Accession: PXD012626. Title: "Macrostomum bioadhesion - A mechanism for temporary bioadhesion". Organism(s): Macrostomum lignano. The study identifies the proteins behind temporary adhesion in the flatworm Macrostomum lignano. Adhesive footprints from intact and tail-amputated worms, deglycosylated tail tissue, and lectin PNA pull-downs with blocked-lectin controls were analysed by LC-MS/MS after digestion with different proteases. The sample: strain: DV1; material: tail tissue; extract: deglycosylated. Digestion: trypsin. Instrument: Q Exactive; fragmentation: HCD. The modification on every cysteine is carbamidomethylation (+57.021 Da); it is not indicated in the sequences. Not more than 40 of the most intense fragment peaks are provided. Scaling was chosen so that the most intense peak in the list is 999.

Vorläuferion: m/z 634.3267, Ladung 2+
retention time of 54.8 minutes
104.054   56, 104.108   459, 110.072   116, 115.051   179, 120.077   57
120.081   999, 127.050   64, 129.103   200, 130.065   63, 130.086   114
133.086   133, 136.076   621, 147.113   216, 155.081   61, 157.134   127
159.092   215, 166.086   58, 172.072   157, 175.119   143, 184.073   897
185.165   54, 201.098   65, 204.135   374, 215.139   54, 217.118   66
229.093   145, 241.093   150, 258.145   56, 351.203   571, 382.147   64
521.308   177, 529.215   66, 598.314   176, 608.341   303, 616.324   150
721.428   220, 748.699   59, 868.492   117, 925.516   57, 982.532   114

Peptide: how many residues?
Residues: 15.

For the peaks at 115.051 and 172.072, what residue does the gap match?
Difference 57.021, in line with glycine (G) (residue mass 57.021).

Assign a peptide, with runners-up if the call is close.
#1 GGGGGGGFLSGIFGK: almost certain, 99%

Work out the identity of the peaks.
* 115.05 = b2+
* 120.08 = F immonium
* 129.10 = y1-H2O+
* 130.09 = y1-NH3+
* 147.11 = y1+
* 172.07 = b3+
* 201.10 = a4+
* 204.14 = y2+
* 229.09 = b4+
* 258.15 = internal LSG
* 351.20 = y3+
* 382.15 = b7-H2O+
* 521.31 = y5+
* 529.22 = b8-H2O+
* 608.34 = y6+
* 721.43 = y7+
* 868.49 = y8+
* 925.52 = y9+
* 982.53 = y10+

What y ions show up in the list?
y1, y2, y3, y5, y6, y7, y8, y9 and y10.

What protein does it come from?
TPR_REGION domain-containing protein (A0A1I8JL30), residues 20 to 34 (other genes whose proteins hold it: 1).

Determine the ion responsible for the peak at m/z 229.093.
The ion at m/z 229.093 is b4+, corresponding to the first 4 residues (GGGG), charge 1+.

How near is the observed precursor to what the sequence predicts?
+2.5 ppm, based on a calculated m/z of 634.3251.